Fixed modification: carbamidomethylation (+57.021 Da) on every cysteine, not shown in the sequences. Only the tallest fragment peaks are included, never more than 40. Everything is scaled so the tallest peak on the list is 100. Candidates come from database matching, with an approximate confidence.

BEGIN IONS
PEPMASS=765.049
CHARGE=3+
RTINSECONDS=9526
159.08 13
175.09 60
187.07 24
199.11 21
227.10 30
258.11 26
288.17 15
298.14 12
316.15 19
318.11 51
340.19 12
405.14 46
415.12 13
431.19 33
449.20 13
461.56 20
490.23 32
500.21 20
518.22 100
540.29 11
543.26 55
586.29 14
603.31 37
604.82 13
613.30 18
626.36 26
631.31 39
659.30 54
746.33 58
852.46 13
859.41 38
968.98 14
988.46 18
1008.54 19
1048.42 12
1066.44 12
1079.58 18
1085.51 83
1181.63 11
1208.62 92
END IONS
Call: GEAVLRPGLDAEPELSPEEQ(+0.98)R [secure]
Modifications: deamidation on Q20
Elemental formula: C97H157N27O37
Theoretical neutral mass: 2292.1234 Da
Explained intensity: 52%
Protein's organism: Homo sapiens
Residues the ladder does not order: G1-E2, L5-R6, P7-D10, P17-R21
What each peak is:
159.08 → a2
187.07 → b2
199.11 → internal-EP-CO
227.10 → internal-EP
258.11 → b3
298.14 → internal-AEP
340.19 → internal-PEL
540.29 → b11(2+)
543.26 → y9(2+)
604.82 → b12(2+)
626.36 → b6
659.30 → y5
746.33 → y6
859.41 → y7
968.98 → y17(2+)
988.46 → y8
1008.54 → b10
1079.58 → b11
1085.51 → y9
1208.62 → b12

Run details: Biological source: Homo sapiens. Enzyme: trypsin. Which fragmentation method? HCD.